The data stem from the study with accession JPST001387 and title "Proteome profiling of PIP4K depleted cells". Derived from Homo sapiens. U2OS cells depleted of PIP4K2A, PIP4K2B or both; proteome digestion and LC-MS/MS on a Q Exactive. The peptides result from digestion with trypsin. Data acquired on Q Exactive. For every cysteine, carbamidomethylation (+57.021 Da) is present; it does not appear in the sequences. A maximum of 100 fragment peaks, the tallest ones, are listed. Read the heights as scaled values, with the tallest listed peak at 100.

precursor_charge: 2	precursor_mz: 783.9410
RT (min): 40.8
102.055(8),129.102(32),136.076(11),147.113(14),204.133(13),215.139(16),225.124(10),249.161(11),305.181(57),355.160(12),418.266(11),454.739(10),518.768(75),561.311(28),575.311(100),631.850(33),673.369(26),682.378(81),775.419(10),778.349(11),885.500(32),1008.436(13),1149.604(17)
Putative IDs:
1) RQLFHPEQLITGK [low]
2) RQIFHPEQLITGK [low]
Assignments for the leading candidate:
- immonium E, 102.055
- y1-H2O, 129.102
- y1, 147.113
- y2, 204.133
- int. IT, 215.139
- y3, 305.181
- int. PEQ, 355.160
- y4, 418.266
- b7++, 454.739
- b8++, 518.768
- b9++, 575.311
- b10++, 631.850
- b11-H2O++, 673.369
- b5, 682.378
- parent-NH3++, 775.419
- y8, 885.500
- b9, 1149.604